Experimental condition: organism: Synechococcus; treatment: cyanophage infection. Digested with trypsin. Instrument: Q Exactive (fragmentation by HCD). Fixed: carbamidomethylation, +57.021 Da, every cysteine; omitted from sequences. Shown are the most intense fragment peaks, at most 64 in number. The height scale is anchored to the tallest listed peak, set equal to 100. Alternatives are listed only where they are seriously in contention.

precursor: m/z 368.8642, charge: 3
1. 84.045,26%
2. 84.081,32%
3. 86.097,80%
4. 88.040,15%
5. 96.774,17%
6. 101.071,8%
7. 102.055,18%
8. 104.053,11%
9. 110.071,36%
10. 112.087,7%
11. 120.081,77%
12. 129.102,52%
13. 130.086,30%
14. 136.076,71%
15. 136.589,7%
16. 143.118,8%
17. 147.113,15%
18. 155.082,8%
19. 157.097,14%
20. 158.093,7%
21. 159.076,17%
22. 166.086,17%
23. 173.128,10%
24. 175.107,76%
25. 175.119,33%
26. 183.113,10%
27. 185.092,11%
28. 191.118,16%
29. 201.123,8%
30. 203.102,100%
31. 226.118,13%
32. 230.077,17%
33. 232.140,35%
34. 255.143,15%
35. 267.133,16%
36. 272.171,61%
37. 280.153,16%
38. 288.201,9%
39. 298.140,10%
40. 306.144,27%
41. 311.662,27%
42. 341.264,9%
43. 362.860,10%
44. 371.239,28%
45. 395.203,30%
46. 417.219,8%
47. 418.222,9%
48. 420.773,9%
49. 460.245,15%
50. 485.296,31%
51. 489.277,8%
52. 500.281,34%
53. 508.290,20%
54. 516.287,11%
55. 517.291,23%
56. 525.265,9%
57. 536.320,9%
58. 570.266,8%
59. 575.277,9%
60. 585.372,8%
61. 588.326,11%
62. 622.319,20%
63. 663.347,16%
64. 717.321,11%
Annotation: 175.12 = y1, 272.17 = y2, 136.59 = y2^2, 371.24 = y3, 500.28 = y4, 663.35 = y5, 158.09 = y1-NH3, 255.14 = y2-NH3, 717.32 = b6-NH3, 101.07 = a1, 362.86 = prec-H2O^3, 84.05 = imm. E-H2O, 84.08 = imm. K-NH3, 102.06 = imm. E, 112.09 = imm. R-NH3, 136.08 = imm. Y
Best hit: QANKYEVPR
How sure: 0.99
Runners-up: -
PTMs: none; Formula: C48H77N15O15; Calculated monoisotopic mass: 1103.5724 Da; Mass error: -1.4 ppm; Bonds covered: 5 of 8; Precursor neutral mass: 1103.571 Da; Order taken from the database: Q1-K4